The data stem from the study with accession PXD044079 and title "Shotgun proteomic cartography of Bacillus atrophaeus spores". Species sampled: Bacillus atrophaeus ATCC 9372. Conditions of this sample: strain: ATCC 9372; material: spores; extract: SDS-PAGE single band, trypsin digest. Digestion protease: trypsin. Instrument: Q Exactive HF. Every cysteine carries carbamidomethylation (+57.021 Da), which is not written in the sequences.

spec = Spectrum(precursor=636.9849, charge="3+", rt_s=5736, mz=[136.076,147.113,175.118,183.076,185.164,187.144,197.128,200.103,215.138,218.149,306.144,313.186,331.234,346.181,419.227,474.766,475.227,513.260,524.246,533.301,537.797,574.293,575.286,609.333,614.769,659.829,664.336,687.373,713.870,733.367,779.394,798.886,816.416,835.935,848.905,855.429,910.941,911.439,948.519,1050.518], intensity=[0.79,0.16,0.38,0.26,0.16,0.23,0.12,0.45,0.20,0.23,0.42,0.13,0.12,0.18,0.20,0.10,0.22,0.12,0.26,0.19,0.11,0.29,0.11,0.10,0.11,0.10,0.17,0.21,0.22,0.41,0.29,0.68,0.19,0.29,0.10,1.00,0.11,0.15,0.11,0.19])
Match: AQLMFDEERVTSVIDR
Probability: 0.90
Also possible: nothing close
PTMs: none
Error: -4.3 ppm
Share of listed intensity explained: 38%
Bond coverage: 6 of 15
Protein match: Rhamnogalacturonan hydrolase (BATR1942_01085, A0ABN3Z608)
Residues: 2-17
Taxon: Bacillus atrophaeus
Precursor neutral mass: 1907.933 Da
Peak annotations: 175.118 y1 | 183.076 b2-NH3 | 200.103 b2 | 313.186 b3 | 537.797 y9++ | 659.829 y11++ | 733.367 y12++ | 798.886 y13++ | 855.429 y14++ | 910.941 y15-NH3++ | 911.439 y15-NH3++ 13C